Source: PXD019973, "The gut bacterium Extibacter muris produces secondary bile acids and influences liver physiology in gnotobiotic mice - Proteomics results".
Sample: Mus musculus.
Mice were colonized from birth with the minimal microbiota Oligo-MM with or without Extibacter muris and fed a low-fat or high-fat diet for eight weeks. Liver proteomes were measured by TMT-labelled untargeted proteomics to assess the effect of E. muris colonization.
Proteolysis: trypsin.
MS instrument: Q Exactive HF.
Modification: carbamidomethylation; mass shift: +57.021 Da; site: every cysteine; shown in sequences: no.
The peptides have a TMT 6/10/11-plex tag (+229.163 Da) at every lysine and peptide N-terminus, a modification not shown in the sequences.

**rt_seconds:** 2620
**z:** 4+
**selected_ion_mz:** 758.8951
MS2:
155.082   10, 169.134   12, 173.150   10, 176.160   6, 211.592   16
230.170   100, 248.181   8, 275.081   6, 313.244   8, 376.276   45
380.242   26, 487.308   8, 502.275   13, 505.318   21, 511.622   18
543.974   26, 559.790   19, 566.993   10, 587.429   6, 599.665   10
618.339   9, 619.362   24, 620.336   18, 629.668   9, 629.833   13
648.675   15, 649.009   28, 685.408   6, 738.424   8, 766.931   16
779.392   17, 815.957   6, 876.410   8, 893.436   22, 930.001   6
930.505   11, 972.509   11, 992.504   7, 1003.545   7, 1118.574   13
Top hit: KGDEDDKGPPCGPVNCNEK (99%)
Modifications: only the fixed ones
Molecular formula: C116[13C]16H214N30[15N]4O42S2
Precursor error: -0.1 ppm
Share of listed intensity explained: 77%
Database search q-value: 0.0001
Taxon: Mus musculus
Order not shown by the fragments: G2-D3, E4-D5, P10-C11
Peaks accounted for: [(155.082, "int(GP)"), (230.170, "intact tag"), (275.081, "int(NC)"), (376.276, "y_1"), (380.242, "b_3^2"), (487.308, "y_2-18"), (502.275, "b_5^2"), (505.318, "y_2"), (511.622, "b_8^3"), (543.974, "b_9^3"), (559.790, "b_6^2"), (587.429, "b_1"), (619.362, "y_3"), (629.668, "b_11^3"), (648.675, "b_12^3"), (649.009, "b_12^3+i"), (738.424, "b_7^2"), (766.931, "b_8^2"), (779.392, "y_4"), (876.410, "y_5-17"), (893.436, "y_5"), (972.509, "b_12^2"), (992.504, "y_6"), (1003.545, "b_5"), (1118.574, "b_6")]